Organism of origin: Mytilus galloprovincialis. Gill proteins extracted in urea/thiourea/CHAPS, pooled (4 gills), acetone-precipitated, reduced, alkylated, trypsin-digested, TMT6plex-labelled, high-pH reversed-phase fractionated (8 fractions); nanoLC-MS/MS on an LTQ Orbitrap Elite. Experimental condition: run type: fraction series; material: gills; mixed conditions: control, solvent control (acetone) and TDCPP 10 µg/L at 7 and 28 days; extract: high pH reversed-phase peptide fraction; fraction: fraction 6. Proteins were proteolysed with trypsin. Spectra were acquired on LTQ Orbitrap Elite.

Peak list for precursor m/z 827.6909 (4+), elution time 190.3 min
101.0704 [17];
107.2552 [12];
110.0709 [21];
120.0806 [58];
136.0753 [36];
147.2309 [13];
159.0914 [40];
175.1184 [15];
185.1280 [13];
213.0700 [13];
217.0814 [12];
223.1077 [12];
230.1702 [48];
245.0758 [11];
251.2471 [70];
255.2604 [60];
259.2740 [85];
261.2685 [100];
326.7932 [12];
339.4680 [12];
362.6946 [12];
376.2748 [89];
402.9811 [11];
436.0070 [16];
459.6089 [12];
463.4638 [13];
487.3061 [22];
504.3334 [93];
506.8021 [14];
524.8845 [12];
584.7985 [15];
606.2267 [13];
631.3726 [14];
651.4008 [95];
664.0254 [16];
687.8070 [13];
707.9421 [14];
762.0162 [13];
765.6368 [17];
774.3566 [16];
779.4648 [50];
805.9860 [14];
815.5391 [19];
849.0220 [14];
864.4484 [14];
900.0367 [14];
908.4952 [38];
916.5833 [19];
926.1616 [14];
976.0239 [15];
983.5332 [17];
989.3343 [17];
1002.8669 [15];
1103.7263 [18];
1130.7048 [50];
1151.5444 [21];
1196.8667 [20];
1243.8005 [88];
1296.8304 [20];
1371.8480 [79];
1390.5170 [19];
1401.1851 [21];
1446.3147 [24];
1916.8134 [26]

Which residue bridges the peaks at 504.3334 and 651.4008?
Observed 147.0674, residue mass 147.0684, matched to phenylalanine (F).

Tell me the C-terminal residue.
Residue: lysine (K).

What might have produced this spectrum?
[+229.1629]-K[+229.1629]LDTTLLQWSSYDENFEQFQK[+229.1629] (99%)

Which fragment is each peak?
376.2748 [y1] | 504.3334 [y2] | 651.4008 [y3] | 779.4648 [y4] | 908.4952 [y5] | 815.5391 [b3] | 916.5833 [b4] | 1130.7048 [b6] | 1243.8005 [b7] | 1371.8480 [b8] | 487.3061 [y2-NH3] | 217.0814 [int DT] | 245.0758 [int DE] | 101.0704 [Q immonium] | 120.0806 [F immonium] | 136.0753 [Y immonium] | 159.0914 [W immonium] | 230.1702 [tag ion]